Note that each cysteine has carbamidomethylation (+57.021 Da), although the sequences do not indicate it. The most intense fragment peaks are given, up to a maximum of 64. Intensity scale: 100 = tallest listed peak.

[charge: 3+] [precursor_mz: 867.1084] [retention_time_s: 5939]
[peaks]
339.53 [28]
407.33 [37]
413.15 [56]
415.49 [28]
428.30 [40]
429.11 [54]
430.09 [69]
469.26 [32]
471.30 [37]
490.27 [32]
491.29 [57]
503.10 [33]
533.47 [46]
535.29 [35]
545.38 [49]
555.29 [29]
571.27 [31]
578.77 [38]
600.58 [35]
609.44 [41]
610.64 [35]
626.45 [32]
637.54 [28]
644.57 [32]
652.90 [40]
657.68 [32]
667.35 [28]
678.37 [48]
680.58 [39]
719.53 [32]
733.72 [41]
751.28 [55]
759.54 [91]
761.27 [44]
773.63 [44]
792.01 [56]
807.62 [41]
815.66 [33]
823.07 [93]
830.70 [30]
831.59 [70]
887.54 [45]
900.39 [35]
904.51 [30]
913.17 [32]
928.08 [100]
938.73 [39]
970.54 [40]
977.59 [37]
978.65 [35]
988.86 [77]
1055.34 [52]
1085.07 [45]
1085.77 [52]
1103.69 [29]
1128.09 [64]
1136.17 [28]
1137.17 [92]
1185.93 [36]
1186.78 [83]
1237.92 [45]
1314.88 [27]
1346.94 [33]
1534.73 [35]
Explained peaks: 545.38 y(4) | 626.45 y(5)-H2O or b(6)-H2O | 644.57 y(5) or b(6) | 751.28 b(13)++ | 759.54 y(6) | 807.62 b(14)++ | 815.66 y(13)++ | 887.54 y(7) | 970.54 b(9) | 1085.77 y(18)++ | 1136.17 y(19)++ | 1185.93 y(20)++
Candidate: QTVTTLVNLVETYLVQDVLCPR plus a calcium ion in place of two protons (+37.947 Da), site not determined - 40%
Observed mass: 2598.303 Da

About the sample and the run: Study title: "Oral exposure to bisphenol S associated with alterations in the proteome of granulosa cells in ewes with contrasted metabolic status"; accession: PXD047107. Taxonomy: Ovis aries. Sample details: strain: Ile-de-France; material: granulosa cells from preovulatory follicles; fraction: gel band 3. The protease here was trypsin. Which instrument? LTQ Orbitrap Velos. MS2 resolution: low (0.5 m/z tolerance).